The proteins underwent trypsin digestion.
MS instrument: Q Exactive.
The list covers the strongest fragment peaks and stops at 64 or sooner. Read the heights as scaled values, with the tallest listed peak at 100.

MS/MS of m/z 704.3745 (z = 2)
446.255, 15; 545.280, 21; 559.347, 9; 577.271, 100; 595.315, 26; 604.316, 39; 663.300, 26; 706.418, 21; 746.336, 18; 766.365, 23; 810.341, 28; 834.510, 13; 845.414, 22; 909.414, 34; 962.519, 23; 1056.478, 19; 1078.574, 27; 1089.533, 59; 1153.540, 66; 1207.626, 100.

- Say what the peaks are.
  {"y4": 446.255, "y5": 559.347, "y10-18(2+)": 595.315, "y10(2+)": 604.316, "y6": 706.418, "y7": 834.510, "y9": 1078.574, "y10": 1207.626}

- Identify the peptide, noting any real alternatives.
  SIEDEKFLLADK (99%)

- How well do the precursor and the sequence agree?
  Calculation gives m/z 704.3719, hence an error of +3.6 ppm.

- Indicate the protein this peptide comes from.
  GrpE protein homolog (EMB1241, Q9XQC7), residues 140 to 151 (other genes whose proteins hold it: 1).

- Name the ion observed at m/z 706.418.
  The signal at m/z 706.418 is annotated y6: the last 6 residues (FLLADK), charge 1+.

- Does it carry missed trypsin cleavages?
  1 altogether: after K6.